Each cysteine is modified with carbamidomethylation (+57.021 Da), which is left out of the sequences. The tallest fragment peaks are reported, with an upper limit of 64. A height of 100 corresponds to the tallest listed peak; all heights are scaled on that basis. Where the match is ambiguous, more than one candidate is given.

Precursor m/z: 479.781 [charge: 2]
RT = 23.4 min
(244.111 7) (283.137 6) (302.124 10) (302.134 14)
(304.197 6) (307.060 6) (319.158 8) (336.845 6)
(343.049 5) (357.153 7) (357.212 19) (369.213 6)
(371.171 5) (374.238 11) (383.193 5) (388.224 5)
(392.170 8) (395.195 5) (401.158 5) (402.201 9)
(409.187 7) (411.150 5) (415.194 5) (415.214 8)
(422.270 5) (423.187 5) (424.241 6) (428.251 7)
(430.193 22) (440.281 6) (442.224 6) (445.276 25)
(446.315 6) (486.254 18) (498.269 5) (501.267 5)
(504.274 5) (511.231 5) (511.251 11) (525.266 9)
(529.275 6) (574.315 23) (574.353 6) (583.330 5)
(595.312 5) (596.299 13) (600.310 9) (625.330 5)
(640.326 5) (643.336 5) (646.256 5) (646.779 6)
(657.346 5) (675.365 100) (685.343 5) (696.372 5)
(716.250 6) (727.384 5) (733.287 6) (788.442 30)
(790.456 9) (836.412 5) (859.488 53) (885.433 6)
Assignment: VALTEAQVK, probability 99%
Modifications: none
Elemental formula: C42H75N11O14
Monoisotopic mass: 957.5495 Da
Intensity explained: 47%
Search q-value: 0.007
Neutral mass: 957.547 Da
Order not fixed by the main ion series: Q7-K9
Peak assignments: y6 675.365; y8 859.488; y7 788.442; y4 445.276; y5 574.315; int(TEAQ) 430.193; y3-NH3 357.212; int(TEA) 302.134; y3 374.238; y4-NH3 428.251; y6-H2O 657.346

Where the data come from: Cleavage enzyme: trypsin. Instrument used: timsTOF Pro.